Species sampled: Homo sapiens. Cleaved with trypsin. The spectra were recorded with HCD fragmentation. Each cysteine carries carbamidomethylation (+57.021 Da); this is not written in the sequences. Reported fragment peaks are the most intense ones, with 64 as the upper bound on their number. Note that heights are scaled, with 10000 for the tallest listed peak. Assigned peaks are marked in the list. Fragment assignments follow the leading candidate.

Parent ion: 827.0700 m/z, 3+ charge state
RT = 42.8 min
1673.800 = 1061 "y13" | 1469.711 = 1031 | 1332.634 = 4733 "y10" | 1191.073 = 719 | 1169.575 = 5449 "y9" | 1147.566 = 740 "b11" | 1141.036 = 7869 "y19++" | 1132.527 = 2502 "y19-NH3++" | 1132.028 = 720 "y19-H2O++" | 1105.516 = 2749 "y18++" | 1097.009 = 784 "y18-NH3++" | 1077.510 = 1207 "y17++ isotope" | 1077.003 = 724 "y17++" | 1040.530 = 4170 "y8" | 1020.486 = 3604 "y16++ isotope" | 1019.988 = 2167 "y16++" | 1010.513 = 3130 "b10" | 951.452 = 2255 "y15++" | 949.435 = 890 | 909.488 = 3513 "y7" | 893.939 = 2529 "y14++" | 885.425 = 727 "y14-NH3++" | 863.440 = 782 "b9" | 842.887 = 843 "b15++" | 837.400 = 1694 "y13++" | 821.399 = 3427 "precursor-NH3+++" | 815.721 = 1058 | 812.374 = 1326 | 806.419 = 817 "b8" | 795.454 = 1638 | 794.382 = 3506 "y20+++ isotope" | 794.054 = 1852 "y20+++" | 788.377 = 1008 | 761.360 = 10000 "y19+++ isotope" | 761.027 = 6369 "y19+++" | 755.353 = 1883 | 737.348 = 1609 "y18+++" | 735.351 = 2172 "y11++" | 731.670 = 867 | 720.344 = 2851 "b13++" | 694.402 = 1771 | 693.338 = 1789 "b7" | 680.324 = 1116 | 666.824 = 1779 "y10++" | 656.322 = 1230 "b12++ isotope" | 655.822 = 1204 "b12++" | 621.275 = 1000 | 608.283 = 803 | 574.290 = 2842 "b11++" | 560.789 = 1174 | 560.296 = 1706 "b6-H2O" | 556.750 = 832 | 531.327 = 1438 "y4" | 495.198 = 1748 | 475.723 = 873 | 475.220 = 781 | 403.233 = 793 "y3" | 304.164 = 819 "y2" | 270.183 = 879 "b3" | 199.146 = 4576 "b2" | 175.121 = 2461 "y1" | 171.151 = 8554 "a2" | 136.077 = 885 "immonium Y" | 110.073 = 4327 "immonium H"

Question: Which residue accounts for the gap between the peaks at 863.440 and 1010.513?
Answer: The observed gap, 147.073, agrees with the residue mass of phenylalanine (F), 147.068.

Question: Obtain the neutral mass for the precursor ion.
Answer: (m/z − 1.00728) × 3 = 2478.188 Da.

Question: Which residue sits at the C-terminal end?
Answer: Arginine, R.

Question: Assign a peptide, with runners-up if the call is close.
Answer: {"VVAGNHDIGFHYEMNTYKVER": "confident"}